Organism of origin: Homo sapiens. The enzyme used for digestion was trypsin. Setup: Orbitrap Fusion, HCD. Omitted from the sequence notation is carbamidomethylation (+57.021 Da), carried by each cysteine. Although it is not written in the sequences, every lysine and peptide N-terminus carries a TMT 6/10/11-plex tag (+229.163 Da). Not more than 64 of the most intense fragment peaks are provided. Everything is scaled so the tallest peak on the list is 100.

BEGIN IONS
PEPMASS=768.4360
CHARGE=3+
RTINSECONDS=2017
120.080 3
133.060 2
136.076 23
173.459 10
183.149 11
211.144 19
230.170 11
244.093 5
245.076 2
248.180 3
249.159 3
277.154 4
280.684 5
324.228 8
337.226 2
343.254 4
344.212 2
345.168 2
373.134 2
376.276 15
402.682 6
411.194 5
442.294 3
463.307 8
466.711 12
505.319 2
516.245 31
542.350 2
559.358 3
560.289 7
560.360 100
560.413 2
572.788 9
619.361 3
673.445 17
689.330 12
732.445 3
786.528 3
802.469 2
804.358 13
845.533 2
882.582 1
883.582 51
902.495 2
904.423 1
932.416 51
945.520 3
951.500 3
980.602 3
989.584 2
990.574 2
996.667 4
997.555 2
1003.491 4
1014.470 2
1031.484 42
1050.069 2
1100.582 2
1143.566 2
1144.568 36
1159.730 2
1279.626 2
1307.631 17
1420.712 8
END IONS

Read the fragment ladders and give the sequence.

Precursor neutral mass is 2302.286 Da (m/z 768.4360, charge state 3+).

Take water plus a proton (19.018) as the start and read the y series from the C-terminus:
y1 376.276: +357.258 = K(+229.16)
y2 463.307: +87.031 = S
y3 560.360: +97.053 = P
y4 673.445: +113.085 = L/I
y5 786.528: +113.083 = L/I
y6 883.582: +97.054 = P
y7 996.667: +113.085 = L/I
y8 1159.730: +163.063 = Y
From the last y ion to the intact peptide (MH+): 1143.56 = a gap of unknown composition

b series, reading in from the N-terminus, initial value a proton (1.007):
b1 344.212: +343.205 = N with the terminal +229.16
b3 560.289: +216.077 = possibly D + T, or E + S
b4 689.330: +129.041 = E
b5 804.358: +115.028 = D
b6 932.416: +128.058 = Q
b7 1031.484: +99.068 = V
b8 1144.568: +113.084 = L/I
b9 1307.631: +163.063 = Y
b10 1420.712: +113.081 = L/I

Reading, N- to C-terminus: N(216.077 Da)EDQVLYLPLLPSK (unresolved stretches are given as masses). L = Leu or Ile.

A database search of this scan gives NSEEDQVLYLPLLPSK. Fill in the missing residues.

216.077: SE, 216.075 by calculation
Its calculated mass is 2302.283 Da, and the precursor gives 2302.286.

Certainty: near certain, 99%
Ion assignments: 136.076 imm. Y, 183.149 internal LP-CO, 211.144 internal LP, 230.170 whole tag, 244.093 internal DQ, 245.076 internal ED, 249.159 internal LY-CO, 277.154 internal LY, 280.684 y3++, 324.228 internal LPL, 337.226 y4++, 344.212 b1, 373.134 internal EDQ, 376.276 y1, 442.294 y6++, 463.307 y2, 542.350 y3-H2O, 560.289 b3, 560.360 y3, 673.445 y4, 689.330 b4, 786.528 y5, 804.358 b5, 883.582 y6, 904.423 a6, 932.416 b6, 996.667 y7, 1003.491 a7, 1031.484 b7, 1144.568 b8, 1159.730 y8, 1307.631 b9, 1420.712 b10